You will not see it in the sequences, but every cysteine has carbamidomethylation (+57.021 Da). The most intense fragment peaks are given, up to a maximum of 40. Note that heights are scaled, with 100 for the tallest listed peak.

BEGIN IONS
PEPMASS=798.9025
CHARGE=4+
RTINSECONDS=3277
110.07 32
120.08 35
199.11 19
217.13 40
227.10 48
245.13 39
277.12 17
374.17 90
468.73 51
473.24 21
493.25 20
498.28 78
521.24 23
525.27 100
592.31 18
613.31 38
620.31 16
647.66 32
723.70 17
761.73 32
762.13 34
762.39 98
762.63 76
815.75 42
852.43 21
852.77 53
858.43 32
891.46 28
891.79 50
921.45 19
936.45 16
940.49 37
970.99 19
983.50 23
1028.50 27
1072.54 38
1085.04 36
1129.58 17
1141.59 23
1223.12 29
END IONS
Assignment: FPEFVQYLLDVHRPVGMDIHWDHVSR
How sure: almost certain
PTMs: none
Precursor error: +1.4 ppm
Intensity explained: 92%
Bond coverage: 15 of 25
Source protein: Carbohydrate sulfotransferase 8 (CHST8, Q9H2A9)
Protein positions: 308-333
Observed mass: 3191.581 Da
Residues the ladder does not order: H12-D18, H20-W21, H23-R26
What each peak is: 498.28: y4, 613.31: y5, 936.45: y7, 468.73: y7++, 525.27: y8++, 921.45: y15++, 970.99: y16++, 647.66: y16+++, 1028.50: y17++, 1085.04: y18++, 723.70: y18+++, 1141.59: y19++, 1223.12: y20++, 815.75: y20+++, 858.43: y21+++, 891.46: y22+++, 940.49: y23+++, 983.50: y24+++, 762.13: y25++++, 245.13: b2, 374.17: b3, 521.24: b4, 620.31: b5, 1072.54: b18++, 217.13: a2, 493.25: a4, 592.31: a5, 199.11: PE-CO internal, 227.10: PE internal, 277.12: EF internal, 473.24: PEFV internal, 110.07: imm(H), 120.08: imm(F), 762.39: y25++++ iso1, 762.63: y25++++ iso2, 891.79: y22+++ iso1

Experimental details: The sample is from Homo sapiens. Digestion: trypsin. Ion dissociation was performed by HCD.